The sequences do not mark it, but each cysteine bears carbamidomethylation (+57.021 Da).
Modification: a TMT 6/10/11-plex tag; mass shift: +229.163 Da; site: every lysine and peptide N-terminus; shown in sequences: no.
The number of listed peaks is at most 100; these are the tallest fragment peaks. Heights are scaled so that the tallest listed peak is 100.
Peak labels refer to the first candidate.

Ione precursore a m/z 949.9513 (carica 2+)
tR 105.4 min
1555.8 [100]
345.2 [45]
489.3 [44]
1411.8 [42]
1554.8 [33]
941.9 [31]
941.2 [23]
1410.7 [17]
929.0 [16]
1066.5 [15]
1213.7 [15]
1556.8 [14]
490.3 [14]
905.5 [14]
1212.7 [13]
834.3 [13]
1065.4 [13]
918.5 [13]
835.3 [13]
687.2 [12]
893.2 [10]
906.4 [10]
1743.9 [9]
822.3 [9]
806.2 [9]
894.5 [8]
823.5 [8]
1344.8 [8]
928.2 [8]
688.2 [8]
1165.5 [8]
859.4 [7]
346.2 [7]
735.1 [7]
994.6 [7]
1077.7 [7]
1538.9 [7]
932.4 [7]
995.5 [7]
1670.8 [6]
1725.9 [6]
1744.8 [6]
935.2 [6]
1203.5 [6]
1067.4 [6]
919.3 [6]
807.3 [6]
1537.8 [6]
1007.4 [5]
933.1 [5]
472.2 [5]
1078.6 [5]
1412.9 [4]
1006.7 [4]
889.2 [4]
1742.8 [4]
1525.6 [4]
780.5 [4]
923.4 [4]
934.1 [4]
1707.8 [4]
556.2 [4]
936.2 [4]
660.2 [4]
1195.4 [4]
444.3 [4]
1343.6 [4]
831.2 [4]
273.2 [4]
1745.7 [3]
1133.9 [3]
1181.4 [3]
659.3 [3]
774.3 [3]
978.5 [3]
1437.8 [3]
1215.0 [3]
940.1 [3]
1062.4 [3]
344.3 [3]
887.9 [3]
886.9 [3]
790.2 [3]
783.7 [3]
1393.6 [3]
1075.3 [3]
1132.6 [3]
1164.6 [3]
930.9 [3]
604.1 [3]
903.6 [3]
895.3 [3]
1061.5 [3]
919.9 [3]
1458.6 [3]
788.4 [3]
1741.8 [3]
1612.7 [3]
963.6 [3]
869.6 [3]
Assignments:
ion	m/z
b1+	345.2
y4+	489.3
y14+	1554.8
parent-NH3++	941.9
parent-H2O++	941.2
b11+	1410.7
y4+ 13C	490.3
b6+	905.5
y11+	1212.7
b5+	834.3
y10+	1065.4
b4+	687.2
y8+	893.2
b6+ 13C	906.4
y7+	822.3
a5+	806.2
y9+	994.6
b8+	1077.7
y4-NH3+	472.2
b8+ 13C	1078.6
b14-NH3+	1707.8
b3+	556.2
y12+	1343.6
a4+	659.3
a7+	978.5
b11-NH3+	1393.6
b9+	1164.6
Shortlist:
  DPNMFATASMDNSIR (0.99)
Chemical formula: C76[13C]4H128N21[15N]O27S2
Calculated monoisotopic mass: 1897.8865 Da
Precursor error: +0.8 ppm
Explained intensity: 40%
Backbone bonds with an ion: 9 of 14
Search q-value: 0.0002
Protein match: Coatomer subunit beta' (PAPYR_10407, A0ABQ9YMM1)

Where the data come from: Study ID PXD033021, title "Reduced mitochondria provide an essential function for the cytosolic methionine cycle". The sample comes from Paratrimastix pyriformis. Sample details: material: cells; tmt channels: differential centrifugation subcellular fractions (LOPIT). Proteins were subjected to digestion with trypsin. Run on Orbitrap Fusion, fragmented with CID. Fragment masses are of low resolution, good to about 0.5 m/z.